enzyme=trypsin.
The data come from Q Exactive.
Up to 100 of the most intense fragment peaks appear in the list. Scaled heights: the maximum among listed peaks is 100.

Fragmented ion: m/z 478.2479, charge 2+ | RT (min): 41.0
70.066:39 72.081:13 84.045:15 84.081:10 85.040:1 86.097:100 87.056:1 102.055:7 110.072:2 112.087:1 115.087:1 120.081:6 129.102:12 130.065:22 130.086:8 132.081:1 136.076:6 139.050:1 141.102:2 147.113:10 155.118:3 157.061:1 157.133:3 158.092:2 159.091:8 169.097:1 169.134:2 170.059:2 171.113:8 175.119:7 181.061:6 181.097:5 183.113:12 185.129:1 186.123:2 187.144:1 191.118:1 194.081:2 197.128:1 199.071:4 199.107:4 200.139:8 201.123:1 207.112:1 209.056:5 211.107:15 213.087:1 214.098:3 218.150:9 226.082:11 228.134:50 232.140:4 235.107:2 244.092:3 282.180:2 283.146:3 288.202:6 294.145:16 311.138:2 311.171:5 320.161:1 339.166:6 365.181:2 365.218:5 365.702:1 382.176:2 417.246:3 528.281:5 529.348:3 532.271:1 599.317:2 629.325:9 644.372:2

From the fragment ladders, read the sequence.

The precursor at m/z 478.2479, charge 2+, has a neutral mass of 954.481 Da.

The y ions, taken from the C-terminus, build up from water plus a proton (19.018):
y1 147.113: +128.095 = K
y2 218.150: +71.037 = A
y3 365.218: +147.068 = F
y4 528.281: +163.063 = Y
y5 599.317: +71.036 = A
Interval from the last y ion to the full peptide (MH+): 356.17 = an unresolved gap

Result: [gap 356.17]AYFAK, incomplete where a mass is shown.

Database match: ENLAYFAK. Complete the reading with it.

Gap 356.17 -> ENL (356.170)
Whole peptide: calculated 954.481 Da, measured 954.481.

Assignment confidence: 99%
What each peak is: immonium E-H2O = 84.05; immonium K-NH3 = 84.08; immonium L/I = 86.10; immonium N = 87.06; a(1) = 102.06; immonium F = 120.08; y(1)-H2O = 129.10; y(1)-NH3 = 130.09; immonium Y = 136.08; y(1) = 147.11; y(2)-H2O = 200.14; y(2)-NH3 = 201.12; y(2) = 218.15; b(2)-H2O = 226.08; b(2) = 244.09; b(3)-H2O = 339.17; y(3) = 365.22; AYF internal = 382.18; y(4) = 528.28; y(5) = 599.32